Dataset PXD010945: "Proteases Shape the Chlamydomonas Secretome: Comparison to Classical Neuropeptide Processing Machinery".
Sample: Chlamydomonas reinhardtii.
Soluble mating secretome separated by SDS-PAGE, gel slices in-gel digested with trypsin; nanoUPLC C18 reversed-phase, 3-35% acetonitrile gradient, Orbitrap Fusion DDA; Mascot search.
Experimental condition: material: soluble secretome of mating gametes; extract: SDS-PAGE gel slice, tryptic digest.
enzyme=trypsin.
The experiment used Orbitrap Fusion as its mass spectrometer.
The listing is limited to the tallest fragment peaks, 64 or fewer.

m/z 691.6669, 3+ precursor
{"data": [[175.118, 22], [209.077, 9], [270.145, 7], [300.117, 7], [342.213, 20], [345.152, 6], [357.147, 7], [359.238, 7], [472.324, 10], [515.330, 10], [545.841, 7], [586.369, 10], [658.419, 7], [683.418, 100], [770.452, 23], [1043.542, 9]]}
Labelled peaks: y1 (175.118); y5 (515.330); y6 (586.369); y7 (683.418); y7++ (342.213); y8 (770.452); y11 (1043.542); b3-H2O (270.145); int PSD (300.117)
Rank 1: SSLSGDGAGGGSPSDASPAAAVVR, probability 0.90
Chemical formula: C83H137N27O35
Calculated monoisotopic mass: 2071.9770 Da
Precursor mass error: +0.9 ppm
Share of listed intensity explained: 80%
Species: Chlamydomonas reinhardtii
Observed mass: 2071.979 Da